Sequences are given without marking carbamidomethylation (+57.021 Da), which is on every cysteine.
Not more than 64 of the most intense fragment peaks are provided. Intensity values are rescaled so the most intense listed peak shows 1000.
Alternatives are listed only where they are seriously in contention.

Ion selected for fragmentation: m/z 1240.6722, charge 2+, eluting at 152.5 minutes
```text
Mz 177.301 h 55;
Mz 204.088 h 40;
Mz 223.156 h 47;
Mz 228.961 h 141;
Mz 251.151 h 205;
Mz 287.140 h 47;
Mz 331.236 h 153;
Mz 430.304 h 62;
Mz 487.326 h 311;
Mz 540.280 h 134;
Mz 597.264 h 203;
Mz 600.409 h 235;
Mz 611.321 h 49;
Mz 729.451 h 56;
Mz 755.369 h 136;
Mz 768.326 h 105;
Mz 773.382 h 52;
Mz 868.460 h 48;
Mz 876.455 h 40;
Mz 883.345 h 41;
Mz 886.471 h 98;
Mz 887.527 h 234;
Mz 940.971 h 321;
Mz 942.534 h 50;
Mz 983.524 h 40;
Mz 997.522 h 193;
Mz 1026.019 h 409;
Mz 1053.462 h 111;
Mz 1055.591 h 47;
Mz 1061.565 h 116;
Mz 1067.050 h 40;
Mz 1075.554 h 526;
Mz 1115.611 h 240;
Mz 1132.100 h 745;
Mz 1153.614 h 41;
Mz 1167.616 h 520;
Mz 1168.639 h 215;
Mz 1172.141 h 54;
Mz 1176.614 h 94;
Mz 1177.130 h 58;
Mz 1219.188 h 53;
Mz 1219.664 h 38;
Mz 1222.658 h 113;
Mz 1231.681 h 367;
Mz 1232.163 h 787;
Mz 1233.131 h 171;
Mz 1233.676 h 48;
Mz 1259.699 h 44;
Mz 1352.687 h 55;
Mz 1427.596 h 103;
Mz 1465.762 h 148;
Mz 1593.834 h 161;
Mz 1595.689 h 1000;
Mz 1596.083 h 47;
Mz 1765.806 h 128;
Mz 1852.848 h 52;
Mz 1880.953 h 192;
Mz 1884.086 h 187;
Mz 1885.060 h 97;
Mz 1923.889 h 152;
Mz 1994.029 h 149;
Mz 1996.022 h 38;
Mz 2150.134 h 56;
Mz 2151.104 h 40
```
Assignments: 331.236: y3 +LAK, 430.304: y4 +V, 487.326: y5 +G, 600.409: y6 +I, 729.451: y7 +E, 887.527: y9 +GT, 1259.699: y12 +MLQ, 1884.086: y17, 942.534: y17²⁺, 1115.611: y21²⁺, 1172.141: y22²⁺ +L, 251.151: b2 +HL, 597.264: b6, 611.321: b11²⁺, 1352.687: b12 +M, 1465.762: b13 +L, 1593.834: b14 +Q, 876.455: b16²⁺ +GT, 1880.953: b17 +E, 940.971: b17²⁺, 1994.029: b18 +I, 997.522: b18²⁺, 1026.019: b19²⁺ +G, 2150.134: b20 +V, 1075.554: b20²⁺, 1132.100: b21²⁺ +L, 1167.616: b22²⁺ +A, 1067.050: b20-NH3²⁺, 223.156: a2, 1231.681: p-H2O²⁺, 1232.163: p-NH3²⁺
Peptide matches: {"HLSSGDLLRQNMLQGTEIGVLAK": 0.99}
Mods: none
Theoretical neutral mass: 2479.3217 Da
Mass error: +3.3 ppm
Intensity explained: 65%
Backbone bonds with an ion: 14 of 22
Source protein: GTP:AMP phosphotransferase AK3, mitochondrial (Ak3, Q9WTP7)
Location: 35-57
Organism: Mus musculus
Neutral mass: 2479.330 Da

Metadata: Sample organism: Mus musculus. Experimental condition: material: primary hepatocytes; genotype: liver-specific Cluh knockout. Digestion was done with trypsin. Instrument = Q Exactive; fragmentation = HCD.